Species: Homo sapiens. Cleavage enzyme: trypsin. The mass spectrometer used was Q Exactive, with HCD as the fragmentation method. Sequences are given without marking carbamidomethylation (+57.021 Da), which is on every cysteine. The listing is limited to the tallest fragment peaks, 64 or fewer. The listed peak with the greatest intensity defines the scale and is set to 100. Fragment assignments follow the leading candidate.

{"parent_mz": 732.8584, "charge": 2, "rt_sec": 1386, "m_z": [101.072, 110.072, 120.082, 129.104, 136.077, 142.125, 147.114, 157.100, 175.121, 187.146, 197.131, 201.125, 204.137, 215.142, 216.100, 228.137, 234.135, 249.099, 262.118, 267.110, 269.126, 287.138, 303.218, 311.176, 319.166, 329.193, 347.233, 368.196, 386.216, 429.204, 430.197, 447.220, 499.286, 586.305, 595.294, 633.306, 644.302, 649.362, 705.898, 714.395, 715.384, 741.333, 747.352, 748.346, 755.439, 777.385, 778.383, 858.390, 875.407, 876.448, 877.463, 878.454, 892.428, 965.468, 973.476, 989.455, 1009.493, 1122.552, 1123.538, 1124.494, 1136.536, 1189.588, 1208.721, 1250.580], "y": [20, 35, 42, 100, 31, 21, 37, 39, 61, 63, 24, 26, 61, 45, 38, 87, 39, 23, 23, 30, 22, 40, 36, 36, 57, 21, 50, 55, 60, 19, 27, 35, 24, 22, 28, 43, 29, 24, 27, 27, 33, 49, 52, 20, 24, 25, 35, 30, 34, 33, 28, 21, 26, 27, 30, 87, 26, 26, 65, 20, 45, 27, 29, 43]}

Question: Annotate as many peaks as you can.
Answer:
mz,ion
147.114,y1+ +K
204.137,y2+ +G
319.166,y3+ +D
447.220,y4+ +Q
633.306,y5+ +W
747.352,y6+ +N
875.407,y7+ +Q
989.455,y8+ +N
1136.536,y9+ +F
1250.580,y10+ +N
215.142,b2+ +IT
129.104,y1-H2O+
430.197,y4-NH3+
858.390,y7-NH3+
429.204,y7-H2O++
197.131,b2-H2O+
311.176,b3-H2O+
187.146,a2+
101.072,Q immonium
120.082,F immonium

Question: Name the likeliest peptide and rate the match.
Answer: ITNFNQNWQDGK
P(correct): 99%
Next best: nothing close

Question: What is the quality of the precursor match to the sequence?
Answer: The theoretical m/z is 732.8469, which gives an error of +15.6 ppm.

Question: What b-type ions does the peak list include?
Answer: b2.

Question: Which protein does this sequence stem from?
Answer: Filamin-B (FLNB, O75369), residues 158 to 169.

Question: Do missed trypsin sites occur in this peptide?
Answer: No missed sites.